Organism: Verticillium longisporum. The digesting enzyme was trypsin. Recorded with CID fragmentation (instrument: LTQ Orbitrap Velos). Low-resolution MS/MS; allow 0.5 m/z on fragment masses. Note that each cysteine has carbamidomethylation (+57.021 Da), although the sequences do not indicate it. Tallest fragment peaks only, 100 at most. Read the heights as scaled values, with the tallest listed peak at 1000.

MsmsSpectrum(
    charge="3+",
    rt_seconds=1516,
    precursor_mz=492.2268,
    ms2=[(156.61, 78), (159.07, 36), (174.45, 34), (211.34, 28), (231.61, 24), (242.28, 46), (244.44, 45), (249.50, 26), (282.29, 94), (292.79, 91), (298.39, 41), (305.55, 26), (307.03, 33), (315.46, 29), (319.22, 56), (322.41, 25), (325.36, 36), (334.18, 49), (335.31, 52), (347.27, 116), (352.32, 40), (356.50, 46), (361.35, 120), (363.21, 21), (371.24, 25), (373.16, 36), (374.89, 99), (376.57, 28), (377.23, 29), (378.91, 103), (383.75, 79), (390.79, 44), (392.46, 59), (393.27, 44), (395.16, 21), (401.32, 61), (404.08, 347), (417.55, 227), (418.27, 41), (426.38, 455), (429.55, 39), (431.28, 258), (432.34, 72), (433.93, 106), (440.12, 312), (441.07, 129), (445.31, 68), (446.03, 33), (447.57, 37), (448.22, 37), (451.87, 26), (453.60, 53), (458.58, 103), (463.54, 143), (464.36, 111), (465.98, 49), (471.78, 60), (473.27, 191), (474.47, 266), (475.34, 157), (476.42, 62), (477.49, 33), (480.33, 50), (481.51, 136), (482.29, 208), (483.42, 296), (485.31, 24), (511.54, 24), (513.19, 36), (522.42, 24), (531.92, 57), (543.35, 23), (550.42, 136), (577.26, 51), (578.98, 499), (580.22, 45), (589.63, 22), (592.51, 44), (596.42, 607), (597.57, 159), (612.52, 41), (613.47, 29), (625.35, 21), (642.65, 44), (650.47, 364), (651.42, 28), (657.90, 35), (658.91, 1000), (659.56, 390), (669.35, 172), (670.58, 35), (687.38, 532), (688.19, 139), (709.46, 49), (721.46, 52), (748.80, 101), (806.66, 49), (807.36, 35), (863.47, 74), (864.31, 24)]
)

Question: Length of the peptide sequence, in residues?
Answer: It contains 13 residues.

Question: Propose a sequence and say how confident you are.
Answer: TGCGHVGPINCFR
ID confidence: high
Other contenders: none in contention

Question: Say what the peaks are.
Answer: 159.07 = b2, 319.22 = b3, 374.89 = b8-H2O 2+, 404.08 = y6 2+, 431.28 = b9-H2O 2+, 440.12 = b9 2+, 482.29 = y3, 513.19 = b5, 550.42 = y9 2+, 578.98 = y10 2+, 596.42 = y4, 597.57 = y4 13C, 658.91 = y11 2+, 669.35 = b7, 687.38 = y12 2+, 709.46 = y5, 863.47 = y7, 864.31 = y7 13C